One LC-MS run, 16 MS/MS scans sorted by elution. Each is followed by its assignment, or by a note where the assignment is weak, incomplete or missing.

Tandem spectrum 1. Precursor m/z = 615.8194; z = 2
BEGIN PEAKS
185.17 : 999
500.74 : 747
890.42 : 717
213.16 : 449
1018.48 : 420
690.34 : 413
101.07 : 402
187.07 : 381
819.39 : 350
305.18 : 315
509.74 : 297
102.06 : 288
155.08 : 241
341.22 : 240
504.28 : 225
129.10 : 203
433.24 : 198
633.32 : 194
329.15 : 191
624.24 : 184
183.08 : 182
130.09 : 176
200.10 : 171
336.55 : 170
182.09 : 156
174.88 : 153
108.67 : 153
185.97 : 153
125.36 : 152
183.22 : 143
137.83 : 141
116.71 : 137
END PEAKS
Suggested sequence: IVQAEGEAQSAK, probability 99%
Ion assignments: 101.07 [immonium Q] | 102.06 [immonium E] | 129.10 [y1-H2O] | 130.09 [y1-NH3] | 185.17 [a2] | 187.07 [EG internal] | 200.10 [QA internal] | 213.16 [b2] | 305.18 [y3] | 329.15 [QAE internal] | 341.22 [b3] | 433.24 [y4] | 500.74 [y10-H2O++] | 504.28 [y5] | 509.74 [y10++] | 633.32 [y6] | 690.34 [y7] | 819.39 [y8] | 890.42 [y9] | 1018.48 [y10]

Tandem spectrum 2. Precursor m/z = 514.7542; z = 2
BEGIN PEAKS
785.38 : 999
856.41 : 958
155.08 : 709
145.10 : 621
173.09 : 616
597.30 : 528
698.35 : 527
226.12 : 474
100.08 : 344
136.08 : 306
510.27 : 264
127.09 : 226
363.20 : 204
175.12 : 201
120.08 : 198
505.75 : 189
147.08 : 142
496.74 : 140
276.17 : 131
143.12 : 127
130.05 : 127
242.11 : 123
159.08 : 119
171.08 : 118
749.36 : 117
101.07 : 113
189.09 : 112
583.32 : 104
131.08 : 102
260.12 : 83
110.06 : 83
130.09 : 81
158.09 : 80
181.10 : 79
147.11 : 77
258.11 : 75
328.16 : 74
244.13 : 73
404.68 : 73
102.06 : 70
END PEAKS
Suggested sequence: ATASTSFSTR, probability 99%
Ion assignments: 120.08 [immonium F] | 131.08 [AS-CO internal] | 145.10 [a2] | 155.08 [b2-H2O] | 158.09 [y1-NH3] | 159.08 [AS internal] | 171.08 [ST-H2O internal] | 173.09 [b2] | 175.12 [y1] | 189.09 [ST internal] | 226.12 [b3-H2O] | 242.11 [TAS-H2O internal] | 244.13 [b3] | 260.12 [TAS internal] | 276.17 [y2] | 363.20 [y3] | 505.75 [parent-H2O++] | 510.27 [y4] | 597.30 [y5] | 698.35 [y6] | 785.38 [y7] | 856.41 [y8]

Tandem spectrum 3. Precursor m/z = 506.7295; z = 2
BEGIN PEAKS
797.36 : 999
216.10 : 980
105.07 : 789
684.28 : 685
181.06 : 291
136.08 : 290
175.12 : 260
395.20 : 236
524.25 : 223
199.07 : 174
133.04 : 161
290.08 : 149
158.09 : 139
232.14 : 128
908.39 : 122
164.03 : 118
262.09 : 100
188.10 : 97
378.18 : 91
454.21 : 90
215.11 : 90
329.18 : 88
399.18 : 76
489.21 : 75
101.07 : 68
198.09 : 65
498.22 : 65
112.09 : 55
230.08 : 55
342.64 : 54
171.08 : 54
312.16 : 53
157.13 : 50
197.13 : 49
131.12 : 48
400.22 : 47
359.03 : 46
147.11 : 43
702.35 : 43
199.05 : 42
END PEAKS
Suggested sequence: SQLC[Carbamidomethyl]EYGR, probability 99%
Ion assignments: 101.07 [immonium Q] | 112.09 [immonium R-NH3] | 133.04 [immonium C(cam)] | 136.08 [immonium Y] | 158.09 [y1-NH3] | 175.12 [y1] | 188.10 [a2] | 198.09 [b2-H2O] | 199.07 [b2-NH3] | 215.11 [y2-NH3] | 216.10 [b2] | 232.14 [y2] | 262.09 [C[Carbamidomethyl]E-CO internal] | 290.08 [C[Carbamidomethyl]E internal] | 312.16 [b3-NH3] | 329.18 [b3] | 342.64 [y5++] | 378.18 [y3-NH3] | 395.20 [y3] | 399.18 [y6++] | 454.21 [y7-H2O++] | 489.21 [b4] | 498.22 [parent-NH3++] | 524.25 [y4] | 684.28 [y5] | 797.36 [y6] | 908.39 [y7-NH3]

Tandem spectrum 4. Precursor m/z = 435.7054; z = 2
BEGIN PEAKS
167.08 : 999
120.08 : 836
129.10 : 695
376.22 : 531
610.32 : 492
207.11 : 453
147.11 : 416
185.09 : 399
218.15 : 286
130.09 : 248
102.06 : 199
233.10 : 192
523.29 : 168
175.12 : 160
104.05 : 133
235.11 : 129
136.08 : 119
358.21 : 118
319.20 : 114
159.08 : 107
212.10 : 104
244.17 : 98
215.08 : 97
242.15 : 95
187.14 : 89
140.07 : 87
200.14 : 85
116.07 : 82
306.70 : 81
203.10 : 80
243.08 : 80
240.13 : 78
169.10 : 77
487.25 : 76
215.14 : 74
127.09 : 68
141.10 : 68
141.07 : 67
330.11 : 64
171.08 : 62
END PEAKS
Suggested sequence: EMSFGTAK, probability 99%
Ion assignments: 102.06 [a1] | 104.05 [immonium M] | 120.08 [immonium F] | 129.10 [y1-H2O] | 130.09 [y1-NH3] | 141.07 [GT-H2O internal] | 147.11 [y1] | 159.08 [GT internal] | 200.14 [y2-H2O] | 207.11 [SF-CO internal] | 218.15 [y2] | 233.10 [a2] | 235.11 [SF internal] | 243.08 [b2-H2O] | 319.20 [y3] | 330.11 [b3-H2O] | 358.21 [y4-H2O] | 376.22 [y4] | 523.29 [y5] | 610.32 [y6]

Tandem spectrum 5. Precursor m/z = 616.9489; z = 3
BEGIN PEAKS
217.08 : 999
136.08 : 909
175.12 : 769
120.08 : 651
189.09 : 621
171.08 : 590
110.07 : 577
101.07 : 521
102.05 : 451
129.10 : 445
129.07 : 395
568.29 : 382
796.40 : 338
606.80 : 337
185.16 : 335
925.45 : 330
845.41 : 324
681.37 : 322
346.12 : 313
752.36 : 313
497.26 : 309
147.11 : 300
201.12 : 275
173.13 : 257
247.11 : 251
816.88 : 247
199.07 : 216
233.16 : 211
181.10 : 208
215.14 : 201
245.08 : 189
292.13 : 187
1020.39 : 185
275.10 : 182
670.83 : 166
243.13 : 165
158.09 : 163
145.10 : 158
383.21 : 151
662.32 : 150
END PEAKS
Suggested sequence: TDEYQSSLEDLANAHR, probability 99%
Ion assignments: 101.07 [immonium Q] | 102.05 [immonium E] | 110.07 [immonium H] | 136.08 [immonium Y] | 158.09 [y1-NH3] | 173.13 [SL-CO internal] | 175.12 [y1] | 189.09 [a2] | 199.07 [b2-H2O] | 201.12 [SL internal] | 215.14 [LE-CO internal] | 217.08 [b2] | 243.13 [LE internal] | 245.08 [DE internal] | 292.13 [YQ internal] | 346.12 [b3] | 383.21 [y3] | 497.26 [y4] | 568.29 [y5] | 606.80 [y11++] | 662.32 [y12-NH3++] | 670.83 [y12++] | 681.37 [y6] | 752.36 [y13++] | 796.40 [y7] | 816.88 [y14++] | 925.45 [y8]

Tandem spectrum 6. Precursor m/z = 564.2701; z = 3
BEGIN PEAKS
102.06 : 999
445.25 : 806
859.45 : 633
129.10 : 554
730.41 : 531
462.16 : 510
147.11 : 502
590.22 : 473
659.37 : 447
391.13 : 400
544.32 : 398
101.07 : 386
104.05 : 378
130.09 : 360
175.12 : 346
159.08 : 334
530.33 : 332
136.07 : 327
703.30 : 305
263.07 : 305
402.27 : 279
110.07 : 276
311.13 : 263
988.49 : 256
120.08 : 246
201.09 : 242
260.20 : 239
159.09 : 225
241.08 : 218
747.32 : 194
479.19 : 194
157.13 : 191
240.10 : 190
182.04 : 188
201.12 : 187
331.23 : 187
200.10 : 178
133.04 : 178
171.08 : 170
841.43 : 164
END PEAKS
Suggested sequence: DM[Oxidation]QAQLEEAEQAALK, probability 99%
Ion assignments: 101.07 [immonium Q] | 102.06 [immonium E] | 104.05 [immonium M] | 129.10 [y1-H2O] | 130.09 [y1-NH3] | 147.11 [y1] | 200.10 [QA internal] | 201.09 [EA internal] | 260.20 [y2] | 263.07 [b2] | 331.23 [y3] | 391.13 [b3] | 402.27 [y4] | 462.16 [b4] | 530.33 [y5] | 590.22 [b5] | 659.37 [y6] | 703.30 [b6] | 730.41 [y7] | 841.43 [y8-H2O] | 859.45 [y8] | 988.49 [y9]

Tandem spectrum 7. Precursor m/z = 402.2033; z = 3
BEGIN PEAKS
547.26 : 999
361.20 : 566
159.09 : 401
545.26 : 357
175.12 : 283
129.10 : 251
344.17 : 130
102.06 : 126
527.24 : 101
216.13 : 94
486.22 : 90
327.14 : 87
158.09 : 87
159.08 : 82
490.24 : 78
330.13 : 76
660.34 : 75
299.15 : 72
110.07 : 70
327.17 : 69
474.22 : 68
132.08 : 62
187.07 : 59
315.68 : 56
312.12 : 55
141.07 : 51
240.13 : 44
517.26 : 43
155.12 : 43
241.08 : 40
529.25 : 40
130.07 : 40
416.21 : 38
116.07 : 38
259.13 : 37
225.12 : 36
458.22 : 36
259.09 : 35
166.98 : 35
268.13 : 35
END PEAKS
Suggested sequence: SKEEAIGEWR, probability 99%
Ion assignments: 102.06 [immonium E] | 158.09 [y1-NH3] | 159.08 [GE-CO internal] | 159.09 [immonium W] | 175.12 [y1] | 187.07 [GE internal] | 216.13 [b2] | 241.08 [EE-H2O internal] | 259.09 [EE internal] | 312.12 [EEA-H2O internal] | 327.17 [b3-H2O] | 330.13 [EEA internal] | 344.17 [y2-NH3] | 361.20 [y2] | 458.22 [KEEA internal] | 474.22 [b4] | 490.24 [y3] | 517.26 [a5] | 527.24 [b5-H2O] | 529.25 [y4-H2O] | 545.26 [b5] | 547.26 [y4] | 660.34 [y5]

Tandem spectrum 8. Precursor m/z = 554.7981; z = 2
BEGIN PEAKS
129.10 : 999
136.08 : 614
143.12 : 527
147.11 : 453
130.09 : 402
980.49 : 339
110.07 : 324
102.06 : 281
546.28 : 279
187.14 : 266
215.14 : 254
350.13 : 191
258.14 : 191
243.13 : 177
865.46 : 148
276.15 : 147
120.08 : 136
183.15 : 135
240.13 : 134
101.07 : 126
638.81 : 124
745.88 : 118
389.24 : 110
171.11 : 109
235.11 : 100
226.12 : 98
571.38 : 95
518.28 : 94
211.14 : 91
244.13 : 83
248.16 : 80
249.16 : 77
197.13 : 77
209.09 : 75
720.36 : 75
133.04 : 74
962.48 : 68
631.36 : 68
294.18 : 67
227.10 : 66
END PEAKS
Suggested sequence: KDAYLELEK, probability 99%
Ion assignments: 102.06 [immonium E] | 129.10 [y1-H2O] | 130.09 [y1-NH3] | 136.08 [immonium Y] | 147.11 [y1] | 215.14 [LE-CO internal] | 226.12 [b2-H2O] | 227.10 [b2-NH3] | 235.11 [AY internal] | 243.13 [LE internal] | 244.13 [b2] | 258.14 [y2-H2O] | 276.15 [y2] | 350.13 [DAY internal] | 389.24 [y3] | 518.28 [y4] | 546.28 [parent-NH3++] | 631.36 [y5] | 720.36 [b6] | 865.46 [y7] | 962.48 [b8] | 980.49 [y8]

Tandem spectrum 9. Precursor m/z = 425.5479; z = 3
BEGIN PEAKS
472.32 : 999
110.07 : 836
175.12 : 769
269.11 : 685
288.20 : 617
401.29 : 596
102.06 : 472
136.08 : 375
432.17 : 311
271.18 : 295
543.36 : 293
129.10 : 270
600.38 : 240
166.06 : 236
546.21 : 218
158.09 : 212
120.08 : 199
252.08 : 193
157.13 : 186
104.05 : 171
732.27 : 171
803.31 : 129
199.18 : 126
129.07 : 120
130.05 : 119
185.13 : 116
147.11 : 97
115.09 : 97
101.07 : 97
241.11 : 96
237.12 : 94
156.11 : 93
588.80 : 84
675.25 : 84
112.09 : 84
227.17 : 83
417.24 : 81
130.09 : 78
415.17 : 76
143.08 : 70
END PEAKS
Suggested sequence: MHYNEGAALLR, probability 99%
Ion assignments: 101.07 [GA-CO internal] | 102.06 [immonium E] | 104.05 [immonium M] | 110.07 [immonium H] | 112.09 [immonium R-NH3] | 115.09 [AA-CO internal] | 129.07 [GA internal] | 136.08 [immonium Y] | 143.08 [AA internal] | 157.13 [AL-CO internal] | 158.09 [y1-NH3] | 175.12 [y1] | 185.13 [AL internal] | 199.18 [LL-CO internal] | 227.17 [LL internal] | 241.11 [a2] | 269.11 [b2] | 271.18 [y2-NH3] | 288.20 [y2] | 401.29 [y3] | 415.17 [HYN internal] | 432.17 [b3] | 472.32 [y4] | 543.36 [y5] | 546.21 [b4] | 600.38 [y6] | 675.25 [b5] | 732.27 [b6] | 803.31 [b7]

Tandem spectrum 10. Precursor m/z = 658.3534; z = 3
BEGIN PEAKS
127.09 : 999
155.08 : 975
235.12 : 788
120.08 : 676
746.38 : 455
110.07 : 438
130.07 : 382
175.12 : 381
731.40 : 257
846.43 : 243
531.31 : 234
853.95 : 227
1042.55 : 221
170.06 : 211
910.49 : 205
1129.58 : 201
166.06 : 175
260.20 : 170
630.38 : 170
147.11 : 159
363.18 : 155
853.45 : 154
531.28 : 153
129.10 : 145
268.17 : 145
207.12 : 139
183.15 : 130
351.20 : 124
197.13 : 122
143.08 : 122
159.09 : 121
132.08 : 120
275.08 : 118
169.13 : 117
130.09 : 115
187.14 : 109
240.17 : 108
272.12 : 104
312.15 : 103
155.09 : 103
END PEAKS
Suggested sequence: GPLTIPHQSPVDTVQLDR, probability 99%
Ion assignments: 110.07 [immonium H] | 127.09 [a2] | 155.08 [b2] | 169.13 [PV-CO internal] | 175.12 [y1] | 197.13 [PV internal] | 207.12 [PH-CO internal] | 235.12 [PH internal] | 240.17 [a3] | 268.17 [b3] | 312.15 [PVD internal] | 351.20 [b4-H2O] | 363.18 [PHQ internal] | 531.28 [y4] | 731.40 [y6] | 746.38 [y13++] | 846.43 [y7] | 853.45 [y15++] | 853.95 [y15++ isotope] | 1042.55 [y9] | 1129.58 [y10]

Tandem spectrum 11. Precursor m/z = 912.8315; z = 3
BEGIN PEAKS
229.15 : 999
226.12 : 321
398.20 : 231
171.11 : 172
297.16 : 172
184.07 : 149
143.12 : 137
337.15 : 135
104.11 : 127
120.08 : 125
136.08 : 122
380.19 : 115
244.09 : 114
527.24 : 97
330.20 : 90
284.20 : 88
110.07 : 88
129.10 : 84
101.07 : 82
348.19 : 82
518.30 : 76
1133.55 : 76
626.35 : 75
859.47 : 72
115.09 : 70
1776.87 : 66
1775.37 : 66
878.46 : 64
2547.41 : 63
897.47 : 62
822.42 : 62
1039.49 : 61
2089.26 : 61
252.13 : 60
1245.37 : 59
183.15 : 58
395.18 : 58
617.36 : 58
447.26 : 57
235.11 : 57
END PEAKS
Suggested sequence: AVLYAVNQPSSVAVNEILIEPQATPI, probability 90%
Ion assignments: 101.07 [immonium Q] | 136.08 [immonium Y] | 143.12 [a2] | 171.11 [b2] | 226.12 [QP internal] | 229.15 [y2] | 235.11 [YA internal] | 244.09 [NE internal] | 284.20 [b3] | 297.16 [PQA internal] | 330.20 [y3] | 348.19 [LYA internal] | 398.20 [PQAT internal] | 447.26 [b4] | 518.30 [b5] | 617.36 [b6] | 626.35 [y6] | 859.47 [b8]

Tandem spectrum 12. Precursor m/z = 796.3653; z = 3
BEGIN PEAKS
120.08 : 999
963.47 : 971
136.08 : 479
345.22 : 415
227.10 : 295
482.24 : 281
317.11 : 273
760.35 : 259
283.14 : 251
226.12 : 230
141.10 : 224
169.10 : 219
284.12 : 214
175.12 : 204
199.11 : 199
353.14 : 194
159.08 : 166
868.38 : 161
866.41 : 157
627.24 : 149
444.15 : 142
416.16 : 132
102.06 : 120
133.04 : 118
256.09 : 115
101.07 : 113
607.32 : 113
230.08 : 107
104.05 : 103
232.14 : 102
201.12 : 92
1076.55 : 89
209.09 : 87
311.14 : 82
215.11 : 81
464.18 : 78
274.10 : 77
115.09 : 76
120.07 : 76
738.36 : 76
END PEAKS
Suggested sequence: YFSNDIQPEGC[Carbamidomethyl]LPAGMFDIGR, probability 99%
Ion assignments: 101.07 [immonium Q] | 102.06 [immonium E] | 104.05 [immonium M] | 120.08 [immonium F] | 133.04 [immonium C(cam)] | 136.08 [immonium Y] | 141.10 [PA-CO internal] | 169.10 [PA internal] | 175.12 [y1] | 199.11 [PE-CO internal] | 209.09 [PE-H2O internal] | 215.11 [y2-NH3] | 226.12 [QP internal] | 227.10 [PE internal] | 230.08 [ND internal] | 232.14 [y2] | 283.14 [a2] | 284.12 [PEG internal] | 311.14 [b2] | 317.11 [SND internal] | 345.22 [y3] | 444.15 [PEGC[Carbamidomethyl] internal] | 464.18 [FSND internal] | 482.24 [y9++] | 607.32 [y5] | 627.24 [b5] | 738.36 [y6] | 760.35 [y14++] | 866.41 [y8] | 868.38 [b7] | 963.47 [y9] | 1076.55 [y10]

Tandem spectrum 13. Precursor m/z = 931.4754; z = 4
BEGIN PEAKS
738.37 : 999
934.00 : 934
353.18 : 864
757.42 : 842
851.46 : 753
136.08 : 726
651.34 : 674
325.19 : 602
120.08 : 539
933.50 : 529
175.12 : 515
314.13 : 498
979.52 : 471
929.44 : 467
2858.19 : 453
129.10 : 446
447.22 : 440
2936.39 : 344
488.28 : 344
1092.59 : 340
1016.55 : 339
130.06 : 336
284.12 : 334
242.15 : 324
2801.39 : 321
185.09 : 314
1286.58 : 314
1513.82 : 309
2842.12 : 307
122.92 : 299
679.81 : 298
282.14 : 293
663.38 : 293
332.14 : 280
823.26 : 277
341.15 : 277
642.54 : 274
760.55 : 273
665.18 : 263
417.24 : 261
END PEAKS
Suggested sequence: TTELGPEESKDIATEQQPPSAPPLNLQLSYALER, probability 90%
Ion assignments: 136.08 [immonium Y] | 175.12 [y1] | 185.09 [b2-H2O] | 242.15 [LQ internal] | 282.14 [PPS internal] | 284.12 [GPE internal] | 314.13 [b3-H2O] | 325.19 [PLN internal] | 332.14 [b3] | 353.18 [PPSA internal] | 417.24 [y3] | 488.28 [y4] | 651.34 [y5] | 663.38 [PPLNLQ internal] | 738.37 [y6] | 757.42 [y13++] | 851.46 [y7] | 929.44 [b17++] | 933.50 [y17++] | 934.00 [y17++ isotope] | 979.52 [y8] | 1092.59 [y9] | 1513.82 [y13]

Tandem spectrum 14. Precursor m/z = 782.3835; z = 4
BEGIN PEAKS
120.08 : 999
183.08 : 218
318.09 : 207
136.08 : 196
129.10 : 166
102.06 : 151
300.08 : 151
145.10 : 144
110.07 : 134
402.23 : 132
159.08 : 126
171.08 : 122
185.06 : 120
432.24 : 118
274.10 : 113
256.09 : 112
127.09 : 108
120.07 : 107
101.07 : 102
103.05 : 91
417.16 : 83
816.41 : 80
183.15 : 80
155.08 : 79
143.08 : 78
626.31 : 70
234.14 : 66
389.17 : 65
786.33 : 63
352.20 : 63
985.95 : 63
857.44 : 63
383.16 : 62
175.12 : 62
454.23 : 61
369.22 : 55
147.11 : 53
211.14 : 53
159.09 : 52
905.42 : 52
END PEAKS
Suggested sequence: KVGDDEWGIAEPKDDDLSVQIGDLEPGTK, probability 60%
Ion assignments: 101.07 [immonium Q] | 102.06 [immonium E] | 129.10 [y1-H2O] | 147.11 [y1] | 159.09 [immonium W] | 211.14 [b2-NH3] | 402.23 [y4] | 816.41 [y8] | 985.95 [b18++]
Likely interfering peptide: DSDVITPLENILQETENPTSK (3+), giving 234.14 [y2] | 318.09 [b3] | 417.16 [b4] | 432.24 [y4] | 905.42 [y8]

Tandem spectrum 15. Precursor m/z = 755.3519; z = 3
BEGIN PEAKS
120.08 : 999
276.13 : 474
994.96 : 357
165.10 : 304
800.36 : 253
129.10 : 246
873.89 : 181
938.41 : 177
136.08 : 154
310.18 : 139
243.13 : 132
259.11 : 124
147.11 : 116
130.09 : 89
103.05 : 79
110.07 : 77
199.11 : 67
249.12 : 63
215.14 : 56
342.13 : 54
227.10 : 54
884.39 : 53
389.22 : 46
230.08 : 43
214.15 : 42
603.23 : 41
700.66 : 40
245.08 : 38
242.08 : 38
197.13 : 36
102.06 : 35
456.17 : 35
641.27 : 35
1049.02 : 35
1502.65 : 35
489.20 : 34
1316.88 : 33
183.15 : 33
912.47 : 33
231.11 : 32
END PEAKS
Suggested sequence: FQIEFPEDNFLKDESDYK, probability 99%
Ion assignments: 102.06 [immonium E] | 120.08 [immonium F] | 129.10 [y1-H2O] | 130.09 [y1-NH3] | 136.08 [immonium Y] | 147.11 [y1] | 199.11 [PE-CO internal] | 215.14 [IE-CO internal] | 227.10 [PE internal] | 230.08 [DN internal] | 243.13 [IE internal] | 245.08 [ED internal] | 259.11 [b2-NH3] | 276.13 [b2] | 310.18 [y2] | 342.13 [PED internal] | 389.22 [b3] | 456.17 [PEDN internal] | 489.20 [FPED internal] | 603.23 [PEDNF internal] | 641.27 [y5] | 800.36 [y13++] | 873.89 [y14++] | 884.39 [y7] | 938.41 [y15++] | 994.96 [y16++] | 1502.65 [y12]

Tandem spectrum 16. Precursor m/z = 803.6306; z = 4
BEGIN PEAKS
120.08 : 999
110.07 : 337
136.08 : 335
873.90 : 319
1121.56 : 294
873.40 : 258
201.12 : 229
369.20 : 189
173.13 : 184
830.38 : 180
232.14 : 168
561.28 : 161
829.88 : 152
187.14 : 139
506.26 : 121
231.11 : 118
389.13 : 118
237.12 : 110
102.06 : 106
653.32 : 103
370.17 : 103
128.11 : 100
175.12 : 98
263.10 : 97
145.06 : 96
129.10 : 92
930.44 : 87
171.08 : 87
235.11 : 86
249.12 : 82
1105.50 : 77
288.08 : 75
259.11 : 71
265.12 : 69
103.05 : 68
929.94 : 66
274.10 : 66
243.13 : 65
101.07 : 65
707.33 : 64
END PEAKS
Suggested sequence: VTGDDIDFLEFTISGSTYEPSGQVFHHGR, probability 90%
Ion assignments: 101.07 [immonium Q] | 102.06 [immonium E] | 110.07 [immonium H] | 120.08 [immonium F] | 136.08 [immonium Y] | 145.06 [SG internal] | 173.13 [a2] | 175.12 [y1] | 201.12 [b2] | 231.11 [FT-H2O internal] | 232.14 [y2] | 235.11 [DF-CO internal] | 237.12 [TY-CO internal] | 243.13 [LE internal] | 249.12 [FT internal] | 263.10 [DF internal] | 265.12 [TY internal] | 274.10 [TGD internal] | 288.08 [GDD internal] | 369.20 [y3] | 370.17 [PSGQ internal] | 389.13 [TGDD internal] | 506.26 [y4] | 561.28 [y10++] | 653.32 [y5] | 707.33 [y12++] | 829.88 [y15++] | 830.38 [y15++ isotope] | 873.40 [y16++] | 873.90 [y16++ isotope] | 929.94 [y17++] | 930.44 [y17++ isotope] | 1105.50 [b10] | 1121.56 [y10]

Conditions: Sample origin: Brugia malayi. The study maps N-linked glycosylation sites across the proteome of the filarial parasite Brugia malayi at three host stages: adult female worms, adult male worms and microfilariae. Tryptic peptides were deglycosylated with PNGase F in 18O water, either without enrichment (total) or after Fbs1-GYR enrichment of N-glycopeptides. Each stage sample was a pooled lysate analysed in technical triplicate. The digest was prepared with trypsin. The data come from Q Exactive.